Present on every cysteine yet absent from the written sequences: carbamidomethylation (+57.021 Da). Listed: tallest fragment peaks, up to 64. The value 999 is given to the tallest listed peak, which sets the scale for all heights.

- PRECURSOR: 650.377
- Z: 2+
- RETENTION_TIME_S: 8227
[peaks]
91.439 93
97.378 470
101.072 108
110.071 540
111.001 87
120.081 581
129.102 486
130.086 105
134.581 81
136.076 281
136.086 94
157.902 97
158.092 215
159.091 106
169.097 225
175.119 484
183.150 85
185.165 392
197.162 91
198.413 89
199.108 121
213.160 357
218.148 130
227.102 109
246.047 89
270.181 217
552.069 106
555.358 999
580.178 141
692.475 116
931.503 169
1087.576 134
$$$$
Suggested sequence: VLGVNFDPALVR
Probability: 0.90
Runners-up: none
Molecular formula: C60H98N16O16
Calculated monoisotopic mass: 1298.7347 Da
Intensity explained: 51%
Backbone bonds with an ion: 5 of 11
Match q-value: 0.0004
Order not fixed by the main ion series: V1-L2, N5-D7, P8-V11
Peak annotations:
- imm. F, 120.081
- y(1)-NH3+, 158.092
- PA internal, 169.097
- y(1)+, 175.119
- a(2)+, 185.165
- b(2)+, 213.160
- b(3)+, 270.181
- y(5)+, 555.358
- y(8)+, 931.503
- y(10)+, 1087.576

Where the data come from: Sample: Chlamydomonas reinhardtii. Experimental condition: strain: M32; genotype: wild type; material: isolated cilia. The proteins underwent trypsin digestion. Mass spectrometer: Q Exactive HF. Fragmentation method: HCD.